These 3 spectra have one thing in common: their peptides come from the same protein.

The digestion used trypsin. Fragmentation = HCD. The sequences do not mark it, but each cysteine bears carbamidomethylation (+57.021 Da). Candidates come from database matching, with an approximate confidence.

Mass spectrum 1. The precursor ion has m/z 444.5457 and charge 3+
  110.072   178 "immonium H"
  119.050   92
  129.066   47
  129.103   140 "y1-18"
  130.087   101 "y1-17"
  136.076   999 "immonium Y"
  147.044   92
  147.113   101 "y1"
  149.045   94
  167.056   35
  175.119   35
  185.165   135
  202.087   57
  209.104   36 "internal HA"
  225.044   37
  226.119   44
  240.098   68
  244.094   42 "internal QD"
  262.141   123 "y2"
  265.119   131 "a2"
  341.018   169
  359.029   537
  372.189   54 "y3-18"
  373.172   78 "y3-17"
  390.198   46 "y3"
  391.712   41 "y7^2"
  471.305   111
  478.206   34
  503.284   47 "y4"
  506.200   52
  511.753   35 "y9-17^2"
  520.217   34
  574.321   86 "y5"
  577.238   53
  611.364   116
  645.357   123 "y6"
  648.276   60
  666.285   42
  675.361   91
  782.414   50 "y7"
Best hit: YEQEHAAIQDK
Estimated probability: 99%

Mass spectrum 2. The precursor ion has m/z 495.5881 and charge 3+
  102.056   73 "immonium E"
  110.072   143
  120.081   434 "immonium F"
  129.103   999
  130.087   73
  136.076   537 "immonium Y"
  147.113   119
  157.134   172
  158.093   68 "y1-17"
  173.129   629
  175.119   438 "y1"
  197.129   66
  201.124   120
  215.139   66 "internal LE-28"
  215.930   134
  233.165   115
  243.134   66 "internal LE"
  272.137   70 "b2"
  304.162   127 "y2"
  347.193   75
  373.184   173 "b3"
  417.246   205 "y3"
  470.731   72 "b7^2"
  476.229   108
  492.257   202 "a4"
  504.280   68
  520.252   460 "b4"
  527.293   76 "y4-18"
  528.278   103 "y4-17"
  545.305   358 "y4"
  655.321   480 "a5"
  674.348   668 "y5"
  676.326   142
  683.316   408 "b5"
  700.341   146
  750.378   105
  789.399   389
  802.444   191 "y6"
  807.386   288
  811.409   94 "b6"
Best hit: RDTFYKEQLER
Estimated probability: 99%

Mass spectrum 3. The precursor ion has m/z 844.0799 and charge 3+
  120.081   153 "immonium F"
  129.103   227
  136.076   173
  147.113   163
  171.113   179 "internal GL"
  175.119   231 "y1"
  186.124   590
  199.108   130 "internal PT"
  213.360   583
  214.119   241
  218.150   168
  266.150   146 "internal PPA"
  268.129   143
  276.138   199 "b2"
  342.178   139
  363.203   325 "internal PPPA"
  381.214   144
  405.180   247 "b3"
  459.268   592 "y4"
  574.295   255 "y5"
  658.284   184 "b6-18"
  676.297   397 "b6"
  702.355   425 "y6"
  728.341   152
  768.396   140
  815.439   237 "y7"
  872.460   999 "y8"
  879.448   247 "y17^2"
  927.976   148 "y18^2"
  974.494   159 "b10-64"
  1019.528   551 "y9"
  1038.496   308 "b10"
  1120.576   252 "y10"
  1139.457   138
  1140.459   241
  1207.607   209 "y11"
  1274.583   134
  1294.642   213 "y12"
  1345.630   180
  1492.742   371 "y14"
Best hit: M[+15.9949]KEPSSPPPAPTSSTFGLQDGNLR
Estimated probability: 99%

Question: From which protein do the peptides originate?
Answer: MICOS complex subunit MIC25 (CHCHD6, Q9BRQ6, Homo sapiens).

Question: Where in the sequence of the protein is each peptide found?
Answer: MKEPSSPPPAPTSSTFGLQDGNLR (38-61), YEQEHAAIQDK (90-100), RDTFYKEQLER (151-161).

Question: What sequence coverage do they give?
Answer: 20% coverage, from 46 of 235 residues.